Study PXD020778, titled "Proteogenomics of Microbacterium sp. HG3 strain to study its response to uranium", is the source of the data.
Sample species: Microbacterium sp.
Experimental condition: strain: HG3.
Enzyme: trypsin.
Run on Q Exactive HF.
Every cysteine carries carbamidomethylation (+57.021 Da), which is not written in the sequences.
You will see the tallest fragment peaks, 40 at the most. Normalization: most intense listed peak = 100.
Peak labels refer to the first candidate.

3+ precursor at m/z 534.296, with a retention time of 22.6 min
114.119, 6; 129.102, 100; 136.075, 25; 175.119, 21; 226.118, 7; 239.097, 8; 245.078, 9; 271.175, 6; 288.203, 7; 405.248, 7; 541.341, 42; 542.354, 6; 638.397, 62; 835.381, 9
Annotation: imm(Y) 136.08; y1 175.12; int(DE) 245.08; y5^2 271.18; b3 405.25; y5 541.34; y6 638.40; b7 835.38
Plausible peptides:
1. KYIDEADKPPVAVR | 90%
Elemental formula: C72H117N19O22; Intensity explained: 57%; Precursor neutral mass: 1599.866 Da; Order taken from the database: K1-I3, D4-D7, P10-V13